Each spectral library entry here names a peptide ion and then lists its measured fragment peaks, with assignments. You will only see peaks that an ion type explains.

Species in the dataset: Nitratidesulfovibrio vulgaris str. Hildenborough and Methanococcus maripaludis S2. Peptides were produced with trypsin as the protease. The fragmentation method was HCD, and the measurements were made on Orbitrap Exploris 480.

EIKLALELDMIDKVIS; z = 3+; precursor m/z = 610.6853
[102.06,310] [a(1)]
[104.05,553] [immonium M]
[106.05,999] [y(1)]
[201.12,192] [y(2)-H2O]
[215.14,343] [a(2)]
[219.13,223] [y(2)]
[229.12,253] [LD internal]
[243.13,231] [b(2)]
[244.13,786] [DK internal]
[343.20,226] [DKV internal]
[357.21,267] [IDK internal]
[360.16,146] [LDM internal]
[456.28,530] [IDKV internal]
[466.30,222] [b(4)-H2O]
[475.19,191] [DMID internal]
[484.31,201] [b(4)]
[488.26,145] [MIDK internal]
[537.34,343] [b(5)-H2O]
[555.35,525] [b(5)]
[561.33,446] [y(5)]
[650.43,370] [b(6)-H2O]
[668.44,339] [b(6)]
[674.41,406] [y(6)]
[779.47,485] [b(7)-H2O]
[805.46,156] [y(7)]
[806.46,350] [b(14)(2+)]
[910.56,120] [b(8)]
[920.48,192] [y(8)]
[1007.56,237] [b(9)-H2O]
[1025.59,584] [b(9)]
[1156.64,248] [b(10)]
[1269.73,161] [b(11)]
[1384.75,317] [b(12)]
P(correct): 0.99

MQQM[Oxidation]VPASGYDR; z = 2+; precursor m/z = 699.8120
[101.07,27] [immonium Q]
[104.05,108] [immonium M]
[175.12,66] [y(1)]
[232.11,11] [a(2)]
[243.08,39] [b(2)-NH3]
[257.12,19] [QQ internal]
[260.11,135] [b(2)]
[276.10,51] [QM[Oxidation] internal]
[290.15,11] [y(2)]
[371.14,16] [b(3)-NH3]
[375.17,35] [QM[Oxidation]V internal]
[383.18,54] [y(7)(2+)]
[388.17,107] [b(3)]
[404.16,11] [QQM[Oxidation] internal]
[471.20,13] [b(4)-CH4SO]
[503.23,13] [QQM[Oxidation]V internal]
[510.23,34] [y(4)]
[518.18,15] [b(4)-NH3]
[535.20,122] [b(4)]
[561.26,97] [y(10)-H2O(2+)]
[570.27,36] [y(10)(2+)]
[597.26,50] [y(5)]
[606.27,33] [a(5)]
[616.26,11] [b(5)-H2O]
[625.29,49] [y(11)-H2O(2+)]
[634.27,48] [b(5)]
[650.29,17] [y(6)-H2O]
[667.81,39] [p-CH4SO(2+)]
[668.30,56] [y(6)]
[747.34,21] [y(7)-H2O]
[748.33,25] [y(7)-NH3]
[765.35,999] [y(7)]
[864.42,170] [y(8)]
[947.46,72] [y(9)-CH4SO]
[1011.46,118] [y(9)]
[1075.52,89] [y(10)-CH4SO]
[1122.50,35] [y(10)-NH3]
[1139.52,129] [y(10)]
P(correct): 0.99